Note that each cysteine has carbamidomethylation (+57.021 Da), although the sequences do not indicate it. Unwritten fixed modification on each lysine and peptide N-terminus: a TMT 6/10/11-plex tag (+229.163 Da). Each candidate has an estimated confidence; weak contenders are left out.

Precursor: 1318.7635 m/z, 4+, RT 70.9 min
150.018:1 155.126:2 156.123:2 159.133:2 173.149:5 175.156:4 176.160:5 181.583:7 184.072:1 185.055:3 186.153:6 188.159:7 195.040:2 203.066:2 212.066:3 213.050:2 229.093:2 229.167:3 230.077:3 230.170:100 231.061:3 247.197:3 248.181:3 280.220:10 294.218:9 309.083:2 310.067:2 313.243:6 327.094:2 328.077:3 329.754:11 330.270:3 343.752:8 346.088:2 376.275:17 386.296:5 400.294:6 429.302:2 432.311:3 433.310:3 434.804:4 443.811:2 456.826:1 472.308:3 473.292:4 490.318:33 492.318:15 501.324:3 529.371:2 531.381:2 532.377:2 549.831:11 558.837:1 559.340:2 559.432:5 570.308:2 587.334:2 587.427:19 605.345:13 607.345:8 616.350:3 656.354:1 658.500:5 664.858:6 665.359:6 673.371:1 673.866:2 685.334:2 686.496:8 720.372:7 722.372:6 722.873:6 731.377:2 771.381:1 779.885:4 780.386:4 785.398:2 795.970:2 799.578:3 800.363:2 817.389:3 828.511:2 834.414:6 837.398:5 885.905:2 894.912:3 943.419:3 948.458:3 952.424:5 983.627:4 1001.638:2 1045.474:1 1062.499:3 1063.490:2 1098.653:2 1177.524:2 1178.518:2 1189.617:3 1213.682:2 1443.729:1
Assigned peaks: {"internal DD-CO": 203.066, "internal NN": 229.093, "internal ND": 230.077, "intact tag": 230.170, "internal DD": 231.061, "b1++": 294.218, "b2++": 343.752, "internal DDD": 346.088, "y1": 376.275, "b3++": 400.294, "b4-H3PO4++": 434.804, "y2-H2O": 472.308, "y2-NH3": 473.292, "y2": 490.318, "b5-H3PO4++": 492.318, "b6-H3PO4++": 549.831, "a1": 559.432, "y3-H2O": 587.334, "b1": 587.427, "y3": 605.345, "b7-H3PO4++": 607.345, "a2": 658.500, "b8-H3PO4++": 664.858, "b8-H3PO4++ M+1": 665.359, "b2": 686.496, "y4": 720.372, "b9-H3PO4++": 722.372, "b9-H3PO4++ M+1": 722.873, "b10-H3PO4++": 779.885, "b10-H3PO4++ M+1": 780.386, "b3": 799.578, "y5-NH3": 817.389, "y5": 834.414, "b11-H3PO4++": 837.398, "b12-H3PO4++": 894.912, "y6": 948.458, "b13-H3PO4++": 952.424, "b5-H3PO4": 983.627, "y7-NH3": 1045.474, "y7": 1062.499, "b6-H3PO4": 1098.653, "y8": 1177.524, "y8 M+1": 1178.518, "b7-H3PO4": 1213.682, "b9-H3PO4": 1443.729}
Rank 1: KVIS[+79.9663]DDDDDDDDDENS[+79.9663]NDDNKS[+79.9663]EDNNNDDNNNDDNK, probability 0.95
PTMs: phosphorylation on S4, phosphorylation on S16 and phosphorylation on S22
Chemical formula: C184[13C]16H310N53[15N]4O103P3
Precursor mass error: -2.9 ppm
Cleavages seen: 11 of 35
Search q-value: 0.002
Protein match: SNF2 helicase, putative (PF3D7_0624600, C6KT82)
Location: 892-927
Species: Plasmodium falciparum
Residues the ladder does not order: S4-D28

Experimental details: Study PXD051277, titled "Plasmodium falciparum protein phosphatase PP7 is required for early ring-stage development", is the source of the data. The sample was obtained from Plasmodium falciparum 3D7. Saponin-lysed schizont pellets, urea lysis, LysC/trypsin digestion, TMT10plex labelling and pooling, SMOAC (TiO2 then Fe-NTA) phosphopeptide enrichment, basic reversed-phase fractionation; Orbitrap Eclipse with HCD MS2 or SPS-MS3 acquisition. Conditions of this sample: strain: 3D7 DiCre PP7-HA:loxP; material: schizonts (saponin-lysed parasite pellet); medium: RPMI 1640 with Albumax II in human erythrocytes; extract: SMOAC phosphopeptide enrichment, basic reversed-phase fractionation; tmt channels: vehicle (DMSO) vs rapamycin-induced PP7 disruption, 5 each; fraction: fraction 4. The proteins were cleaved with trypsin. The measurements used Orbitrap Eclipse as the mass spectrometer and HCD for fragmentation.